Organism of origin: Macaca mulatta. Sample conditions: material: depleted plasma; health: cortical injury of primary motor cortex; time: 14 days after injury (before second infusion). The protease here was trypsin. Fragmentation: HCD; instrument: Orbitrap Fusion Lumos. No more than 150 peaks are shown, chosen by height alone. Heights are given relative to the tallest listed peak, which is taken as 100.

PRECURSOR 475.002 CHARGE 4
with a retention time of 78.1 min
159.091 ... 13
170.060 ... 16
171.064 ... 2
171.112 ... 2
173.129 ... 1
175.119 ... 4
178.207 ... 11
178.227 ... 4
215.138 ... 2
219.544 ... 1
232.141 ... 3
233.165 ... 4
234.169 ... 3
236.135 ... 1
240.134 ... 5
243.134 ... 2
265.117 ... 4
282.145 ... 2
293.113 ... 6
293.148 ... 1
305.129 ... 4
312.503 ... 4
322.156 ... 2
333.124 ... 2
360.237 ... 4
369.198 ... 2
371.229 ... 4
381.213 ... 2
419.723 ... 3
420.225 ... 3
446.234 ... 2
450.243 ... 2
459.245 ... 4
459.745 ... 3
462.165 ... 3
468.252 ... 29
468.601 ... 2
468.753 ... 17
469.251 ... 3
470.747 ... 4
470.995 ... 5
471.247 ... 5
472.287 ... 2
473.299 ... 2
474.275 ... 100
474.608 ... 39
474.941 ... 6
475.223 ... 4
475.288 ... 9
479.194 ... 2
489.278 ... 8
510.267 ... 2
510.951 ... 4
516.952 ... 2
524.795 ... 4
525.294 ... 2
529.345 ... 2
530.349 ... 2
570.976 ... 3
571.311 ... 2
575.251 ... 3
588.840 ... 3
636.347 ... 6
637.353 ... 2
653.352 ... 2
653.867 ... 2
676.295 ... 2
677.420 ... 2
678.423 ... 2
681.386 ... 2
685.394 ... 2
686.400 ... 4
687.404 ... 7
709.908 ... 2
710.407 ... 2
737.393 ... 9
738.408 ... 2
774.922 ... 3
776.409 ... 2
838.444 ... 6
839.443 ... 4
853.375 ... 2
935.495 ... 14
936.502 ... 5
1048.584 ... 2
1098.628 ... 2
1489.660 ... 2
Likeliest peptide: WYEIEKIPTTFEKGR
Reliability: very high
Modified residues: none
Chemical formula: C89H133N21O25
Calculated mass: 1895.9781 Da
Cleavages seen: 13 of 14
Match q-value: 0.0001
Protein's organism: Macaca mulatta
Precursor neutral mass: 1895.979 Da
Peak identities: 175.12 y1; 232.14 y2; 360.24 y3; 489.28 y4; 636.35 y5; 737.39 y6; 369.20 y6^2; 838.44 y7; 419.72 y7^2; 935.50 y8; 468.25 y8^2; 312.50 y8^3; 1048.58 y9; 524.80 y9^2; 588.84 y10^2; 653.35 y11^2; 709.91 y12^2; 570.98 y14^3; 479.19 b3; 236.14 y4-H2O^2; 459.25 y8-H2O^2; 322.16 a2; 470.75 p-NH3^4; 215.14 internal EI-CO; 243.13 internal EI; 265.12 internal YE-CO; 293.11 internal YE; 371.23 internal IEK; 159.09 immonium W; 420.23 y7^2+i; 459.75 y8-H2O^2+i; 468.75 y8^2+i; 469.25 y8^2+2i; 471.00 p-NH3^4+i; 471.25 p-NH3^4+2i; 525.29 y9^2+i; 571.31 y14^3+i; 637.35 y5+i; 710.41 y12^2+i; 839.44 y7+i; 936.50 y8+i